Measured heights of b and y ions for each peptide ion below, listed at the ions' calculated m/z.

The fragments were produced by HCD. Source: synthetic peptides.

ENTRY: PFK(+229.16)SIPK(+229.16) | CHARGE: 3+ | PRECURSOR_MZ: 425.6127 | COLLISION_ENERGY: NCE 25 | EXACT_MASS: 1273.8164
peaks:
{237.1679, 50} y2^2+
{245.1284, 30} b2
{301.6968, 270} b3^2+
{345.2128, 310} b4^2+
{376.2757, 40} y1
{401.7549, 80} b5^2+
{473.3285, 1000} y2
{515.8549, 60} y5^2+
{589.3891, 30} y6^2+
{602.3864, 40} b3
{673.4446, 20} y4
{689.4184, 20} b4
{802.5024, 20} b5

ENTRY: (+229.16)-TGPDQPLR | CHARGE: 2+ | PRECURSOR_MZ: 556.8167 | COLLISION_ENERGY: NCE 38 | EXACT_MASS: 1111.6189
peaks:
{175.1190, 430} y1
{288.2030, 20} y2
{331.2179, 150} b1
{385.2558, 100} y3
{388.2393, 120} b2
{513.3143, 920} y4
{600.3190, 1000} b4
{725.3940, 50} y6
{728.3776, 360} b5
{782.4155, 120} y7
{825.4304, 40} b6
{938.5145, 80} b7

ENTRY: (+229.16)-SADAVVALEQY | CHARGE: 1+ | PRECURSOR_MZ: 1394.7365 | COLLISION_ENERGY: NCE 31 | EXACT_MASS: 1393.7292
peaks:
{317.2022, 40} b1
{388.2393, 50} b2
{503.2663, 500} b3
{574.3034, 540} b4
{673.3718, 1000} b5
{772.4402, 880} b6
{843.4774, 900} b7
{956.5614, 380} b8
{1085.6040, 350} b9
{1213.6626, 120} b10

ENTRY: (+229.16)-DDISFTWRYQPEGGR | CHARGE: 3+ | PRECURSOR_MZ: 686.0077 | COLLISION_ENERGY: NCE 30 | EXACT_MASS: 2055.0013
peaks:
{175.1190, 500} y1
{289.1619, 1000} y3
{345.1971, 500} b1
{460.2241, 1000} b2
{515.2573, 1000} y5
{771.3829, 1000} b10^2+
{798.8995, 1000} y13^2+
{806.3792, 500} y7
{807.4086, 500} b5
{884.4306, 1000} b12^2+

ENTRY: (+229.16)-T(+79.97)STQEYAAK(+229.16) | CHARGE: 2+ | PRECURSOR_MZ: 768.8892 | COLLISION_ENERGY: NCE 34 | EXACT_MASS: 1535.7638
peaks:
{376.2757, 1000} y1
{411.1842, 550} b1
{447.3128, 680} y2
{518.3500, 500} y3
{681.4133, 650} y4
{810.4559, 290} y5
{856.3651, 140} b5
{938.5145, 240} y6
{1019.4284, 250} b6
{1039.5621, 250} y7
{1090.4656, 120} b7
{1126.5941, 600} y8

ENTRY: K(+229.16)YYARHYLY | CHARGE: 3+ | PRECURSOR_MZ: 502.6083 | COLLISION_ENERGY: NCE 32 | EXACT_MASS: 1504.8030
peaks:
{182.0812, 150} y1
{295.1652, 50} y2
{456.2687, 380} b5^2+
{521.3285, 160} b2
{524.7981, 1000} b6^2+
{606.3298, 740} b7^2+
{662.8718, 160} b8^2+
{684.3918, 30} b3
{751.3886, 30} y5
{755.4290, 30} b4
{822.4257, 90} y6
{911.5300, 30} b5
{985.4890, 60} y7

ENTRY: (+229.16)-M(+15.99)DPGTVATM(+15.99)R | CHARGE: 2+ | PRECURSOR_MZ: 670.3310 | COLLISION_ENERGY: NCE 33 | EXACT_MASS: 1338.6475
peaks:
{175.1190, 183} y1
{322.1544, 11} y2
{377.2056, 118} b1
{423.2020, 11} y3
{492.2325, 1000} b2
{494.2391, 21} y4
{747.3544, 21} b5
{846.4229, 65} b6
{848.4294, 484} y8
{917.4600, 43} b7
{963.4564, 32} y9
{1018.5077, 21} b8
{1165.5431, 11} b9